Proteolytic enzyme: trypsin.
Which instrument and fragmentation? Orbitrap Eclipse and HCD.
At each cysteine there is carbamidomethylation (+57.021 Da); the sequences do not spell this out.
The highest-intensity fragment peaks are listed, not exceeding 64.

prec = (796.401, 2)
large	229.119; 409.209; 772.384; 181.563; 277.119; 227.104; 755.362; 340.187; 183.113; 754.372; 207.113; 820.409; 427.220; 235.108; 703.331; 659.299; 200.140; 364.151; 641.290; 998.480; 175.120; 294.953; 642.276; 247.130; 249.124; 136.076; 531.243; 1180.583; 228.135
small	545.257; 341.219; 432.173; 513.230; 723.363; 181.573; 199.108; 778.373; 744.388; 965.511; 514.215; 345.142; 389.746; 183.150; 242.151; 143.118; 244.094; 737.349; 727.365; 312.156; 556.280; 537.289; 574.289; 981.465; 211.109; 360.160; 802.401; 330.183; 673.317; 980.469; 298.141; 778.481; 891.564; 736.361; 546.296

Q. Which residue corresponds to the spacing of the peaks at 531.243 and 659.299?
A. gap=128.056; residue=glutamine (Q); residue mass=128.059

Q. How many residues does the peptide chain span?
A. 14 amino acid residues.

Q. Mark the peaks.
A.
y2	247.130
y6	723.363
y7	820.409
b2	228.135
b5	531.243
b6	659.299
b7	772.384
b9	998.480
y2-H2O	229.119
y7-H2O	802.401
b2-NH3	211.109
b3-NH3	298.141
b5-H2O	513.230
b5-NH3	514.215
b6-H2O	641.290
b6-NH3	642.276
b7-H2O	754.372
b7-NH3	755.362
b9-H2O	980.469
b9-NH3	981.465
b11-H2O	1180.583
a2	200.140
a7	744.388
int PE-CO	199.108
int SF-CO	207.113
int PE	227.104
int SF	235.108
int QL	242.151
int DQ	244.094
int FE-CO	249.124
int FE	277.119
int LPE	340.187
int TDQ	345.142
int SFE	364.151
int PELS	427.220
int STDQ	432.173
int PELSF	574.289
int PELSFE	703.331

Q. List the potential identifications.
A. QVSTDQLPELSFEV [0.99]

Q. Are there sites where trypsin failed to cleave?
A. No site was missed.

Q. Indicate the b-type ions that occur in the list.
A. b2, b5, b6, b7 and b9.